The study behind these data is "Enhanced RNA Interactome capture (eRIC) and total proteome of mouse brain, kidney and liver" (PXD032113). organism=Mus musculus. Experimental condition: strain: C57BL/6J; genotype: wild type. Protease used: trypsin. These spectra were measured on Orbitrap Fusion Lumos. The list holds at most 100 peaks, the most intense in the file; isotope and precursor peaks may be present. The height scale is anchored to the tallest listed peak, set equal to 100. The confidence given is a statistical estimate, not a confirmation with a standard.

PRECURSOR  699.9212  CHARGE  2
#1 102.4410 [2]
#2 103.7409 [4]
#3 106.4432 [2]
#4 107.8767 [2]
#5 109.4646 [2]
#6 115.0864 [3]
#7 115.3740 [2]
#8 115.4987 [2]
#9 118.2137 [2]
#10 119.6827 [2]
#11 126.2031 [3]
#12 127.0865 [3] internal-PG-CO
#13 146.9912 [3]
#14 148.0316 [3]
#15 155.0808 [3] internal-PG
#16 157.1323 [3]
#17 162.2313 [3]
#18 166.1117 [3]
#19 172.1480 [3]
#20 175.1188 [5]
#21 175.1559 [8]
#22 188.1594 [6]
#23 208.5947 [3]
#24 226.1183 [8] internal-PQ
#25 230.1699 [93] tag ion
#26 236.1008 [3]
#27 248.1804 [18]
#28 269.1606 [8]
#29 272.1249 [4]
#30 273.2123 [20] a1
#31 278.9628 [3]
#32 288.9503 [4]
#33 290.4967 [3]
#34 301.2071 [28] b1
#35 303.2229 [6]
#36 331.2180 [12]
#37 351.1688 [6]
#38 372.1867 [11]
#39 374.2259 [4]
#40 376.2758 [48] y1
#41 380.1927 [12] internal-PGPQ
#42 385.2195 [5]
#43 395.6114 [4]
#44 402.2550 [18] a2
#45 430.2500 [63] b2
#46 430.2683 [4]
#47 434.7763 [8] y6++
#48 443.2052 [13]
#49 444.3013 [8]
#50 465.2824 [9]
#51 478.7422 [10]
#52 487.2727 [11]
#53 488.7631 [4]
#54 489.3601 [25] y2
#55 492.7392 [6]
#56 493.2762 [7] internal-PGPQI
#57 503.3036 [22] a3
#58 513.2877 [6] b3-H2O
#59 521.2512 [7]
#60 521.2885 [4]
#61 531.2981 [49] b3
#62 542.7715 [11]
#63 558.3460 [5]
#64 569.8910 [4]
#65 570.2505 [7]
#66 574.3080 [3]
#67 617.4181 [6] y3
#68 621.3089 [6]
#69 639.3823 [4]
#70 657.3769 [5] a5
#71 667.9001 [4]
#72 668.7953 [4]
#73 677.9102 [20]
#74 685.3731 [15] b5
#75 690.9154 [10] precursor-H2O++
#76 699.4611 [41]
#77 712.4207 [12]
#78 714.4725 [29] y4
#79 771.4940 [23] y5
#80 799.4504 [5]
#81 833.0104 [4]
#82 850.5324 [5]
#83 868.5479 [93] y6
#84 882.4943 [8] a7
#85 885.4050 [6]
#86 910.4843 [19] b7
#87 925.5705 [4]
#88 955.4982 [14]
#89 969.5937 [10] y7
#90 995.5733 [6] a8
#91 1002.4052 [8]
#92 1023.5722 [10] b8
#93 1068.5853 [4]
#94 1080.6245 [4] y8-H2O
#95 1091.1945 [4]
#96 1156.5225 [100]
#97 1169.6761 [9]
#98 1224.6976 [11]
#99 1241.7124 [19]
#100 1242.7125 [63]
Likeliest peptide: (+229.16)-AETPGPQIK(+229.16)
Estimated probability: 0.99
Mods: a TMT 6/10/11-plex tag on the N-terminus and a TMT 6/10/11-plex tag on K9
Precursor mass error: -0.4 ppm
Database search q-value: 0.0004
From protein: Nuclear migration protein nudC (Nudc, O35685)
Protein positions: 97-105
Organism: Mus musculus
Measured neutral mass: 1397.828 Da
Residues whose order the peaks leave open: none